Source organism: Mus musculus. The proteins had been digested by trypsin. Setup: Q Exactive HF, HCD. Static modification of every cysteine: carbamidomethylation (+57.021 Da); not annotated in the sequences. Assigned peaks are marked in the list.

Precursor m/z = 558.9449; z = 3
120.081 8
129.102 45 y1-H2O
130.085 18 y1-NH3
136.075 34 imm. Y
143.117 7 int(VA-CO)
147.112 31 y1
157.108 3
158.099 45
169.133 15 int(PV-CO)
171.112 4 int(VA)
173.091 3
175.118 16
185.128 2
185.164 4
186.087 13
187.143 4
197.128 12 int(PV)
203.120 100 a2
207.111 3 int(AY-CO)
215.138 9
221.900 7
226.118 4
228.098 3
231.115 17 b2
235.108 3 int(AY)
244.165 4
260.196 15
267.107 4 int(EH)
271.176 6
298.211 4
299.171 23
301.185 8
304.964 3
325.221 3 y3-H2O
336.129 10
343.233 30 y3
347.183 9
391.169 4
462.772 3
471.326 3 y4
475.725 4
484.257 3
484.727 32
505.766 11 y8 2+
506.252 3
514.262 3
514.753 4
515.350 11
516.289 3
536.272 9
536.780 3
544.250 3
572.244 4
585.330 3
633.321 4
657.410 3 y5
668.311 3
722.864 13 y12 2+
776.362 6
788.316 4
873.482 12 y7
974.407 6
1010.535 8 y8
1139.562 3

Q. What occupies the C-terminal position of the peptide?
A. Lysine (K).

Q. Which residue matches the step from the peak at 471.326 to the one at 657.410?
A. The match is tryptophan (W): gap 186.084, residue mass 186.079.

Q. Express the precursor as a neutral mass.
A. 1673.813 Da. Working: subtract the proton mass 1.00728 from the m/z, then multiply by 3.

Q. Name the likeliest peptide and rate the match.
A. MVAAYEHSEWKPVK
Estimated probability: 0.99
Not ruled out: none

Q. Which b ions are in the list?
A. b2.

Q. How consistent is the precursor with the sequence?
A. Theoretical m/z 558.9485; mass error -6.4 ppm.

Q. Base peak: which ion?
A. m/z 203.120, ion a2, the first 2 residues (MV), charge 1+, minus CO.

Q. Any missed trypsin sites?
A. No, none.